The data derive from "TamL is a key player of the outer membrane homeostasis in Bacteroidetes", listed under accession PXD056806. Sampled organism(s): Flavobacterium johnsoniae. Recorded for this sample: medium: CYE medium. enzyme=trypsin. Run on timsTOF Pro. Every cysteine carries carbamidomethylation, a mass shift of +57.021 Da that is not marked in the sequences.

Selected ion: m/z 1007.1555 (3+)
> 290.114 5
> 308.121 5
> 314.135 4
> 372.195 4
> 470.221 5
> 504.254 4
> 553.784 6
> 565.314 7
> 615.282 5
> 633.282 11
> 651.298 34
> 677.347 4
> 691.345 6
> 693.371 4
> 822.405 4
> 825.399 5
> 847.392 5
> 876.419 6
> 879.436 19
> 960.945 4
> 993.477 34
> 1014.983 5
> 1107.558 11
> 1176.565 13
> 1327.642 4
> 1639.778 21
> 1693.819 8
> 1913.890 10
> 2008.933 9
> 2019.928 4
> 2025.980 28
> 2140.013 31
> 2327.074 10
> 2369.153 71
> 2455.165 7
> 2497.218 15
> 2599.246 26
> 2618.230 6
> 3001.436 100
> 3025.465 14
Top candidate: YGSLTEPNIKYNPDTGYLNGEQYNIR
Reliability: 90%
Next best: nothing close
Mods: none | Elemental formula: C134H199N35O45 | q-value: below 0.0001 | Observed mass: 3018.445 Da
Explained peaks: 565.314 y4, 693.371 y5 +Q, 822.405 y6 +E, 879.436 y7 +G, 993.477 y8 +N, 553.784 y9(2+) +L, 1639.778 y14, 2369.153 y20, 2599.246 y22 +TE, 308.121 b3 +YGS, 651.298 b6 +LTE, 1693.819 b15, 847.392 b15(2+), 1913.890 b17 +GY, 2327.074 b21, 2455.165 b22 +Q, 2618.230 b23 +Y, 2140.013 y18-18, 1176.565 y20-17(2+), 290.114 b3-18, 504.254 b5-18, 633.282 b6-18, 2008.933 b18-18, 314.135 internal-PDT